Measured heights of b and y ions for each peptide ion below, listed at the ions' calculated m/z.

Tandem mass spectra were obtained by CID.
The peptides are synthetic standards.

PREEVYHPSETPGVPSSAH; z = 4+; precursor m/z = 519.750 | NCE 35
156.077 1 y1
192.106 1 b3^2
201.093 1 y4^2
227.114 1 y2
249.619 45 y5^2
254.161 1 b2
299.153 1 y6^2
304.484 1 b7^3
306.161 1 b5^2
314.146 1 y3
376.190 3 y8^2
383.204 1 b3
401.178 5 y4
408.860 1 b10^3
426.714 1 y9^2
442.542 1 b11^3
456.222 1 b7^2
474.893 1 b12^3
489.228 1 y14^3
491.235 2 y10^2
493.900 11 b13^3
498.231 60 y5
504.749 2 b8^2
526.923 7 b14^3
548.265 1 b9^2
559.274 4 b15^3
565.265 1 y16^3
588.285 1 b16^3
597.299 1 y6
608.280 1 y17^3
611.315 1 b5
612.786 2 b10^2
617.295 1 b17^3
651.807 1 y13^2
654.321 6 y7
660.313 1 y18^3
663.310 15 b11^2
733.339 1 y14^2
740.347 100 b13^2
751.373 1 y8
774.378 1 b6
782.873 1 y15^2
789.881 86 b14^2
852.421 1 y9
911.437 1 b7
925.439 1 b17^2
960.958 1 b18^2
1224.564 1 b10

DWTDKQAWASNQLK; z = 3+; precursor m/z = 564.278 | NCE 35
260.197 2 y2
295.169 1 y5^2
302.114 15 b2
330.687 4 y6^2
387.674 1 b6^2
388.255 2 y3
403.161 2 b3
423.193 5 b7^2
423.727 19 y7^2
459.246 4 y8^2
502.298 14 y4
516.233 28 b8^2
518.188 2 b4
523.275 1 y9^2
551.751 38 b9^2
587.322 2 y10^2
589.330 36 y5
595.267 2 b10^2
644.836 10 y11^2
646.283 3 b5
652.289 1 b11^2
660.367 37 y6
695.360 100 y12^2
716.318 5 b12^2
772.860 16 b13^2
774.342 4 b6
788.399 2 y13^2
845.379 13 b7
846.447 13 y7
917.484 2 y8
1031.458 2 b8
1045.542 1 y9
1102.495 1 b9
1189.527 1 b10
1303.570 1 b11

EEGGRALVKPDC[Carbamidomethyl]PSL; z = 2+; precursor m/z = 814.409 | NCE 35
219.134 1 y2
259.092 1 b2
316.114 11 b3
316.187 11 y3
357.182 1 b7^2
373.135 17 b4
458.234 6 y8^2
476.217 29 y4
519.291 1 b10^2
529.237 6 b5
550.294 1 y10^2
576.804 3 b11^2
591.244 1 y5
600.274 3 b6
628.345 1 y11^2
656.819 4 b12^2
656.856 4 y12^2
685.366 43 y13^2
688.297 66 y6
705.346 3 b13^2
713.358 17 b7
748.862 9 b14^2
749.888 23 y14^2
816.392 1 y7
915.460 6 y8
940.521 100 b9
1028.544 2 y9
1037.574 2 b10
1099.582 4 y10
1152.601 45 b11
1255.683 1 y11
1312.631 8 b12
1312.704 8 y12
1369.726 1 y13
1409.684 1 b13

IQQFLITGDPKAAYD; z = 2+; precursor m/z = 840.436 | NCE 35
242.150 1 b2
297.108 10 y2
368.145 3 y3
370.208 5 b3
390.182 1 y7^2
439.182 1 y4
469.217 1 y9^2
517.277 6 b4
567.277 2 y5
582.301 3 y11^2
621.348 1 b11^2
630.361 22 b5
656.867 4 b12^2
664.330 100 y6
692.385 17 b13^2
719.864 7 y13^2
743.445 38 b6
773.917 75 b14^2
779.357 15 y7
783.894 7 y14^2
844.493 1 b7
901.514 8 b8
937.426 58 y9
1016.541 33 b9
1050.510 26 y10
1113.594 1 b10
1163.594 9 y11
1241.689 3 b11
1310.663 9 y12
1312.726 7 b12
1383.763 25 b13
1438.721 8 y13
1546.826 1 b14

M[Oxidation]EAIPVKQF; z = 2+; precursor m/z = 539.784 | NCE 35
166.086 9 y1
261.158 4 y4^2
277.085 23 b2
294.145 6 y2
348.122 20 b3
366.226 1 y6^2
393.215 6 b7^2
401.745 4 y7^2
422.240 15 y3
457.244 57 b8^2
461.206 71 b4
466.266 29 y8^2
521.308 44 y4
558.259 1 b5
618.361 100 y5
657.328 8 b6
731.445 11 y6
785.423 12 b7
802.482 7 y7
913.481 15 b8
931.525 2 y8

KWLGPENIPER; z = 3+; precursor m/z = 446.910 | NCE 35
158.094 1 b2^2
175.119 1 y1
201.111 11 y3^2
214.636 1 b3^2
243.147 1 b4^2
257.653 2 y4^2
291.674 1 b5^2
304.162 4 y2
314.674 5 y5^2
315.182 5 b2
356.195 10 b6^2
379.196 1 y6^2
401.214 100 y3
413.216 9 b7^2
427.722 2 y7^2
428.266 11 b3
456.233 18 y8^2
469.758 75 b8^2
485.287 5 b4
512.775 2 y9^2
514.298 5 y4
518.285 1 b9^2
582.340 1 b5
582.806 1 b10^2
605.814 1 y10^2
628.341 7 y5
711.382 4 b6
757.384 1 y6
825.425 12 b7
938.509 4 b8
1035.562 1 b9

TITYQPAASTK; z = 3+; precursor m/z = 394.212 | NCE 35
147.113 1 y1
168.100 1 y3^2
215.139 17 b2
239.137 1 y5^2
248.160 1 y2
287.663 100 y6^2
316.187 10 b3
351.693 3 y7^2
406.230 16 y4
433.224 3 y8^2
477.267 11 y5
479.250 7 b4
483.748 60 y9^2
540.290 1 y10^2
574.320 59 y6
607.309 23 b5
702.378 2 y7
704.361 2 b6
775.398 1 b7